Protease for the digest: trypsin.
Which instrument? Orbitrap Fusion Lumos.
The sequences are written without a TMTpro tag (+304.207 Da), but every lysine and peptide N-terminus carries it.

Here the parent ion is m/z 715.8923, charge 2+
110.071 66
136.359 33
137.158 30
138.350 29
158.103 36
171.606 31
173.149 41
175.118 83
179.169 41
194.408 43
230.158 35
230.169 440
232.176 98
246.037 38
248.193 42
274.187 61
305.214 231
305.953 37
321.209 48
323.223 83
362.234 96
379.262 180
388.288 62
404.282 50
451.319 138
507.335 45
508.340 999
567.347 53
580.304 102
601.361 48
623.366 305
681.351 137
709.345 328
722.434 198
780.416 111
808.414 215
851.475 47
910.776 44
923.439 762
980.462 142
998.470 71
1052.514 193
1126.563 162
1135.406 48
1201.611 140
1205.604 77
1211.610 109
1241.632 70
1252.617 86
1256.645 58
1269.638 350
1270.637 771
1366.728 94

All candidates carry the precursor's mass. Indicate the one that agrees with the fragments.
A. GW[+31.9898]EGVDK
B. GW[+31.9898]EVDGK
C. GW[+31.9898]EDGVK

Selected: B, GW[+31.9898]EVDGK. Series b and y, matched ions: 7 for A, 11 for B and 7 for C.

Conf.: highly likely
What each peak is:
- 305.214: tag ion
- 362.234: b1
- 451.319: y1
- 508.340: y2
- 580.304: b2
- 623.366: y3
- 681.351: a3
- 709.345: b3
- 722.434: y4
- 780.416: a4
- 808.414: b4
- 851.475: y5
- 923.439: b5
- 980.462: b6
- 1052.514: y6-17